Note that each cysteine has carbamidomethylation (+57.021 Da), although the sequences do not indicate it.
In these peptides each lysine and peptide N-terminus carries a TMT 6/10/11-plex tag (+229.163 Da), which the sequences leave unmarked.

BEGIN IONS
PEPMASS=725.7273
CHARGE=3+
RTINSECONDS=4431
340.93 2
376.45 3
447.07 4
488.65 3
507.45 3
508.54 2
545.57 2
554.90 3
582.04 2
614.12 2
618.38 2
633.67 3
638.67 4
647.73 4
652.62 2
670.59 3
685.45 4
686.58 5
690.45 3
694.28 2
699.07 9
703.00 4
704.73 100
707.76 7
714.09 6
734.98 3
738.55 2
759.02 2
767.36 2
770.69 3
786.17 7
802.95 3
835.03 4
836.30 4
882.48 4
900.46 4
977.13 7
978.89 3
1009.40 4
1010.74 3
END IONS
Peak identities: 376.45 [y1 +K] | 507.45 [y2 +M] | 670.59 [b7^2+] | 734.98 [b8^2+ +E] | 770.69 [b9^2+ +A] | 835.03 [b10^2+ +E]
Proposed peptides: {"EM(ox)SKEFIEAEMK": 0.90}
Mods: oxidation on M2
Chemical formula: C87[13C]12H162N17[15N]3O29S2
Calculated mass: 2174.1572 Da
Precursor mass error: +1.3 ppm
Organism: Homo sapiens
Neutral mass: 2174.160 Da
Order taken from the database: E1-I7

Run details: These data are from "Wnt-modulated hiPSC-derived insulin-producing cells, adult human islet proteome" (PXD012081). organism=Homo sapiens. Conditions of this sample: run type: fraction series; material: hiPSC-derived pancreatic endocrine cells and adult pancreatic islets (mixed in TMT pool); extract: basic pH reversed-phase peptide fraction. The enzyme used for digestion was trypsin. Spectra were recorded on Orbitrap Fusion using CID fragmentation. Fragments were measured at unit resolution, so match them within 0.5 m/z.